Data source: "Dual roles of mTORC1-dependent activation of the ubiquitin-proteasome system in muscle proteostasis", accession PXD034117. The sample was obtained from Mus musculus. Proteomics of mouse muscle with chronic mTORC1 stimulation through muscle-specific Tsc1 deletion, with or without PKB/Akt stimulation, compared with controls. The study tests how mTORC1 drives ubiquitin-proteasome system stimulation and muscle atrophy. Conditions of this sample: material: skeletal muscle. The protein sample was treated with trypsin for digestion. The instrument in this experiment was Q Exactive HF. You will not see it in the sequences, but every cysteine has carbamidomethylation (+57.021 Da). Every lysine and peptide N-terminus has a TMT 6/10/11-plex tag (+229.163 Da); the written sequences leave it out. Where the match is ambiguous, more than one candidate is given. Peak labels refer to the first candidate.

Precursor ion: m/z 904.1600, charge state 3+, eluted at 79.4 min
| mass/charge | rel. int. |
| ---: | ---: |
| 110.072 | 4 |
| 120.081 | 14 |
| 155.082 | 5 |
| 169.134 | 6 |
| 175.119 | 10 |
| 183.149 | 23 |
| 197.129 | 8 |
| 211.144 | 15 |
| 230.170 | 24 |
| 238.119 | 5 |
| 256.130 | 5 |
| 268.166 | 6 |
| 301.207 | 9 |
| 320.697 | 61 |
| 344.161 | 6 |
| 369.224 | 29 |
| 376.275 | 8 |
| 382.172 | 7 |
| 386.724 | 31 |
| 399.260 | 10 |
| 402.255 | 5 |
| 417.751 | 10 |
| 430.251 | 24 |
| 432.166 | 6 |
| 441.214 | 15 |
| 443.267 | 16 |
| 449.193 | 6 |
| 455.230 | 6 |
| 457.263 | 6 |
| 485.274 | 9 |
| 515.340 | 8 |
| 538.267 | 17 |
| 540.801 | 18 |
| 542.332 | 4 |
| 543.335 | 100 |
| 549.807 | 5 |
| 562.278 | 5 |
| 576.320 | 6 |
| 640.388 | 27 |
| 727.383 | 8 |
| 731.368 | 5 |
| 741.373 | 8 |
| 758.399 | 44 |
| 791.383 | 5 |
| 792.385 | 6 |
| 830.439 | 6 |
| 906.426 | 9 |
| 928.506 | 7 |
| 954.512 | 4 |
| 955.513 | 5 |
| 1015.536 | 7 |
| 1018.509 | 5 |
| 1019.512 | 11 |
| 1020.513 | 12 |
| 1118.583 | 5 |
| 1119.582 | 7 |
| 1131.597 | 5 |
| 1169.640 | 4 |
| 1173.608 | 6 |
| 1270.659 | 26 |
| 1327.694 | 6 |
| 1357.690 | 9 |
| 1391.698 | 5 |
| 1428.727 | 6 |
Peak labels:
m/z 175.12: y1
m/z 449.19: y3
m/z 562.28: y4
m/z 758.40: y6
m/z 928.51: y8
m/z 1015.54: y9
m/z 1173.61: y11
m/z 1270.66: y12
m/z 1357.69: y13
m/z 1428.73: y14
m/z 301.21: b1
m/z 430.25: b2
m/z 543.34: b3
m/z 640.39: b4
m/z 1169.64: b9
m/z 432.17: y3-NH3
m/z 741.37: y6-NH3
m/z 402.26: a2
m/z 515.34: a3
m/z 238.12: int(ASP-H2O)
m/z 256.13: int(ASP)
m/z 268.17: int(GIP)
m/z 455.23: int(PPPY)
m/z 230.17: intact tag
Candidate sequences:
* AELPPPYTAIASPGTSGIPVINCR (confident, 99%)
Modified residues: only the fixed ones
Monoisotopic mass: 2709.4363 Da
Bond coverage: 15 of 23
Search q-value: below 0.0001
From protein: Type 2 phosphatidylinositol 4,5-bisphosphate 4-phosphatase (Pip4p2, Q9CZX7)
Position in protein: 36-59
Measured neutral mass: 2709.458 Da
Residues whose order the peaks leave open: P5-A9, G14-T15, G17-I18, P19-V20, N22-C23